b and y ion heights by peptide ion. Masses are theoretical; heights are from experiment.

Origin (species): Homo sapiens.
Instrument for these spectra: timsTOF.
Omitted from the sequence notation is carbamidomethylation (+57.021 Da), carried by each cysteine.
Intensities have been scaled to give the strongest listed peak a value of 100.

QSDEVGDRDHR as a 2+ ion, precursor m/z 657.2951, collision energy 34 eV
1002.4123 ... 100 "b9"
583.3059 ... 53 "y4"
312.1779 ... 49 "y2"
559.2358 ... 39 "b5"
731.2842 ... 39 "b7"
755.3543 ... 33 "y6"
887.3854 ... 31 "b8"
1139.4712 ... 26 "b10"
854.4227 ... 19 "y7"

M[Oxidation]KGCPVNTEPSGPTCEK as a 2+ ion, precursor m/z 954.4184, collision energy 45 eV
691.3080 ... 100 "y6"
689.3109 ... 57 "b6"
875.3928 ... 46 "y8"
1004.4354 ... 41 "y9"
1219.5260 ... 22 "y11"

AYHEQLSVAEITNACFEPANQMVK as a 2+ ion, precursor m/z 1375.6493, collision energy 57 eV
742.3519 ... 100 "b6"
1294.5918 ... 91 "y11"
501.2092 ... 84 "b4"
1241.6161 ... 83 "b11"
1128.5320 ... 77 "b10"
787.4131 ... 67 "y7"
1063.5240 ... 64 "y9"
928.4523 ... 57 "b8"
1408.6348 ... 57 "y12"
916.4557 ... 53 "y8"
829.3839 ... 46 "b7"
999.4894 ... 45 "b9"
1509.6825 ... 42 "y13"
629.2678 ... 41 "b5"
1342.6638 ... 31 "b12"
372.1666 ... 27 "b3"
1223.5547 ... 23 "y10"
1527.7438 ... 10 "b14"

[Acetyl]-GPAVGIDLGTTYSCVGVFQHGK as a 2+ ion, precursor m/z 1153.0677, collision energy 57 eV
341.1932 ... 100 "y3"
469.2518 ... 94 "y4"
772.4100 ... 86 "y7"
652.3301 ... 81 "b7"
1024.5310 ... 75 "b11"
1031.5092 ... 73 "y9"
1653.8053 ... 65 "y15"
715.3886 ... 62 "y6"
1118.5411 ... 60 "y10"
1187.5942 ... 57 "b12"
616.3202 ... 52 "y5"
871.4785 ... 51 "y8"
765.4141 ... 44 "b8"
1382.6521 ... 31 "y12"
1281.6045 ... 26 "y11"
1540.7213 ... 11 "y14"

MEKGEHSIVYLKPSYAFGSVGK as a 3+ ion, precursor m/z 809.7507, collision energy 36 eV
575.2494 ... 100 "b5"
708.3712 ... 99 "b12(2+)"
708.8797 ... 93 "y13(2+)"
799.3403 ... 92 "b7"
858.4720 ... 82 "y16(2+)"
204.1343 ... 73 "y2"
1415.7351 ... 71 "b12"
756.8976 ... 70 "b13(2+)"
1084.0809 ... 67 "y20(2+)"
1020.0334 ... 63 "y19(2+)"
627.3481 ... 61 "y12(2+)"
570.8060 ... 57 "y11(2+)"
1011.4928 ... 52 "b9"
506.7585 ... 50 "y10(2+)"
1012.5098 ... 44 "y10"
400.1738 ... 38 "b7(2+)"
644.3237 ... 34 "b11(2+)"
828.4250 ... 28 "y8"
447.2562 ... 21 "y5"

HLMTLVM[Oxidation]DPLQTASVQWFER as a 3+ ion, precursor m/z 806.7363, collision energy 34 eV
562.2802 ... 100 "y9(2+)"
765.3679 ... 79 "y5"
648.3279 ... 78 "b11(2+)"
626.3094 ... 71 "y10(2+)"
527.7567 ... 64 "b9(2+)"
596.3225 ... 59 "b5"
968.4853 ... 50 "y16(2+)"
951.4683 ... 46 "y7"
637.3093 ... 44 "y4"
1123.5531 ... 36 "y9"
864.4363 ... 33 "y6"
1022.5054 ... 17 "y8"
842.4263 ... 7 "b7"

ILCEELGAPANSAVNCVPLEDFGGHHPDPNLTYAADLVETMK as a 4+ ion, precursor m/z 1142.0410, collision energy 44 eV
645.2913 ... 100 "b5"
783.3976 ... 100 "y14(2+)"
508.2436 ... 75 "y4"
1214.5656 ... 64 "y22(2+)"
758.3753 ... 55 "b6"
1140.5605 ... 52 "y10"
815.3968 ... 47 "b7"
1326.6359 ... 45 "b13"
379.2010 ... 42 "y3"
886.4339 ... 41 "b8"
889.4375 ... 35 "y16(2+)"
906.4601 ... 30 "y8"
1384.1553 ... 30 "y25(2+)"

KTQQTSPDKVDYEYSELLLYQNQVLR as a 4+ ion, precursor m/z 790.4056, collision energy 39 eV
629.3729 ... 100 "y5"
694.8984 ... 75 "y11(2+)"
1063.5181 ... 70 "b18(2+)"
1006.9760 ... 67 "b17(2+)"
1033.5789 ... 61 "y8"
757.4315 ... 59 "y6"
515.3300 ... 57 "y4"
696.3437 ... 55 "b12(2+)"
1014.5214 ... 55 "b9"
950.4340 ... 54 "b16(2+)"
1146.6630 ... 52 "y9"
630.3771 ... 51 "y10(2+)"
674.3468 ... 45 "b6"
842.3967 ... 39 "b14(2+)"
387.2714 ... 36 "y3"
886.4265 ... 35 "b8"
738.4145 ... 31 "y12(2+)"
920.4948 ... 28 "y7"
1259.7471 ... 28 "y10"
1388.7897 ... 25 "y11"
771.3995 ... 8 "b7"

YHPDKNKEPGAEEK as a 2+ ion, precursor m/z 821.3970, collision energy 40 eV
301.1295 ... 100 "b2"
1495.6812 ... 48 "b13"
641.3042 ... 37 "b5"
630.3093 ... 34 "y6"
1012.4847 ... 28 "b8"
533.2566 ... 23 "y5"
1129.5848 ... 19 "y10"
1366.6385 ... 17 "b12"
1341.6644 ... 12 "y12"
1001.4898 ... 5 "y9"